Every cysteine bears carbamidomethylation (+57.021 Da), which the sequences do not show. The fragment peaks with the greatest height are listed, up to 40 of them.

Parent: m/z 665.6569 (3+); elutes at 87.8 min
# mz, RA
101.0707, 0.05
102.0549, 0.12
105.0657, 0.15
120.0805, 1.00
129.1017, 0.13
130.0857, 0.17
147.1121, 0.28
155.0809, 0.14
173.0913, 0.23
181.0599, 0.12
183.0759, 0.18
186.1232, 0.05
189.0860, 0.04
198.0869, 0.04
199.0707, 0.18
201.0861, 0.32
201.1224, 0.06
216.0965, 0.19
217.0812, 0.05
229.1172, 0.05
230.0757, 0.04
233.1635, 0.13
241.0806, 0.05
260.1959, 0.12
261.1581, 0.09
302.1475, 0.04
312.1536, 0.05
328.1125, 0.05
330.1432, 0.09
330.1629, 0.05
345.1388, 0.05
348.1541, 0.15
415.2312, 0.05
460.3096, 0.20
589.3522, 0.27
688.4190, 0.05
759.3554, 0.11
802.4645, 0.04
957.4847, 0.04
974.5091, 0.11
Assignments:
147.1121: y1
260.1959: y2
460.3096: y4
589.3522: y5
688.4190: y6
802.4645: y7
974.5091: y9
201.0861: b2
348.1541: b3
129.1017: y1-H2O
130.0857: y1-NH3
957.4847: y9-NH3
759.3554: y14-NH3^2
183.0759: b2-H2O
330.1432: b3-H2O
102.0549: a1
173.0913: a2
189.0860: internal-DT-CO
198.0869: internal-SQ-H2O
199.0707: internal-DT-H2O
201.1224: internal-LS
216.0965: internal-SQ
217.0812: internal-DT
229.1172: internal-VE
230.0757: internal-DN
233.1635: internal-FL-CO
261.1581: internal-FL
312.1536: internal-ESL-H2O
330.1629: internal-ESL
345.1388: internal-SQE
101.0707: immonium Q
120.0805: immonium F
Match: EAFLSQEDTGDNVESLIK (prob. 99%)
Modifications: none
Monoisotopic mass: 1993.9480 Da
Mass error: +0.4 ppm
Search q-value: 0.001
Source protein: BMA-SPC-1 (Bma-spc-1, A0A0H5S2L4)
Precursor neutral mass: 1993.949 Da
Order taken from the database: E1-A2, L4-T9, G10-D11, S15-L16

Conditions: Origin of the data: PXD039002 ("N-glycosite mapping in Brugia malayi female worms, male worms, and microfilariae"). The analysed material came from Brugia malayi. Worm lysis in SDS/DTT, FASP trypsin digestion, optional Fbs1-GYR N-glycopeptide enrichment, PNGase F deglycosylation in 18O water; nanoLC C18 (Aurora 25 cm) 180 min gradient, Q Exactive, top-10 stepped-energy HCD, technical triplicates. The sample: material: whole worms; time: adult female; treatment: PNGase F deglycosylation in 18O water; extract: total tryptic peptides (no enrichment). Enzymatic digestion was performed using trypsin. Fragmentation was carried out by HCD, with Q Exactive as the instrument.